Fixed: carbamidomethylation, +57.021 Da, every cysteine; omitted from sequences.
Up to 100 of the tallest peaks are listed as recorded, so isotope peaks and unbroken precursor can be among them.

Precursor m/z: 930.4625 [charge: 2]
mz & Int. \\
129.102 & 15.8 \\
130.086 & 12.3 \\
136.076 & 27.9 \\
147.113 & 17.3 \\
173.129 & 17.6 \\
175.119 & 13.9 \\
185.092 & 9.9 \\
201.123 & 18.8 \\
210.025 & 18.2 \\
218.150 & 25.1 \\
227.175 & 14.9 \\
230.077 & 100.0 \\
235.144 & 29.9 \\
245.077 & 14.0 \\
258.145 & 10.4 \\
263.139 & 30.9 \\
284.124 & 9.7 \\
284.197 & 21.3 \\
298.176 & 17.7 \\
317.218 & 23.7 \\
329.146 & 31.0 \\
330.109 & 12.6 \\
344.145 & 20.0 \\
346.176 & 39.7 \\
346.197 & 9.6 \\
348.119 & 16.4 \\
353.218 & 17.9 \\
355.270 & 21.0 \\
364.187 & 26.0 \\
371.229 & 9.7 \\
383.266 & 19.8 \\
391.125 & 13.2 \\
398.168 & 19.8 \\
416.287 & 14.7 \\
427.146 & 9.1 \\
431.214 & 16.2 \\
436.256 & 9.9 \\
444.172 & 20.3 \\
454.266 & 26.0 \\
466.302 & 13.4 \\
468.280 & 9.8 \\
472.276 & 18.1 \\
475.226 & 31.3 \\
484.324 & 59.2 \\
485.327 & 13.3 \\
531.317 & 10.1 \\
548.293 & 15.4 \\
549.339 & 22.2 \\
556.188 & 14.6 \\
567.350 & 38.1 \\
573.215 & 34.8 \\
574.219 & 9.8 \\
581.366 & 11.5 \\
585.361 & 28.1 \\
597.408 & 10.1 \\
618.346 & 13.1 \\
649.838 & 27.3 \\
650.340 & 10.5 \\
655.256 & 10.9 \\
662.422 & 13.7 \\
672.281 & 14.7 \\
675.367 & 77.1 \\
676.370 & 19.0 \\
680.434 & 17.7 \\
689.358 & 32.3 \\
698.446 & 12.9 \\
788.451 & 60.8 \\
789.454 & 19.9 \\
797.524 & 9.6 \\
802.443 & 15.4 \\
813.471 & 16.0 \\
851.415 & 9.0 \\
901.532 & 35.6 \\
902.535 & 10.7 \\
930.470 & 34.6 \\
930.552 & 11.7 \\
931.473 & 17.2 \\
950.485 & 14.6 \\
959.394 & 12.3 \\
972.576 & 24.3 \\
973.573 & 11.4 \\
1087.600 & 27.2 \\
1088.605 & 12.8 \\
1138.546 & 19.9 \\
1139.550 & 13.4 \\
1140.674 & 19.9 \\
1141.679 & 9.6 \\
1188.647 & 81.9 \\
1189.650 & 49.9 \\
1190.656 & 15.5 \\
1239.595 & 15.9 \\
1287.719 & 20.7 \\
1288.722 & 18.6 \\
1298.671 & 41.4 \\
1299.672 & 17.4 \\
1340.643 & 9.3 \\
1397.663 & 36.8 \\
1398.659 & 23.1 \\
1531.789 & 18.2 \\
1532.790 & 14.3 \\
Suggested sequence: VYTVGTTGMVEEFDALK (98%)
Molecular formula: C83H130N18O28S; Calculated mass: 1858.9023 Da; Error: +4.4 ppm; Matched intensity: 16%; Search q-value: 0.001; Species: Porites lobata; Residues whose order the peaks leave open: V1-Y2, T7-M9, E12-L16
Assigned peaks:
| m/z | ion |
|---|---|
| 147.113 | y1 |
| 851.415 | y7 |
| 950.485 | y8 |
| 1239.595 | y11 |
| 1340.643 | y12 |
| 1397.663 | y13 |
| 263.139 | b2 |
| 364.187 | b3 |
| 1138.546 | b11 |
| 129.102 | y1-H2O |
| 130.086 | y1-NH3 |
| 346.176 | b3-H2O |
| 235.144 | a2 |
| 136.076 | immonium Y |
| 1139.550 | b11 isotope |
| 1398.659 | y13 isotope |

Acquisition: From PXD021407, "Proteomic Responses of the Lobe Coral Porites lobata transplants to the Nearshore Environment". Biological source: Porites lobata. Coral host S9 fraction in 6 M urea, centrifuged to remove zooxanthellae; reduced, alkylated, trypsin-digested; nanoLC C18 (5-35% acetonitrile, 90 min) on Q Exactive, top-20 DDA, triplicate injections, QC every 5th injection. Experimental condition: material: coral fragment; extract: host S9 post-mitochondrial protein fraction, tryptic digest. Proteolysis was carried out with trypsin. The spectra come from Q Exactive, and fragmentation was by HCD.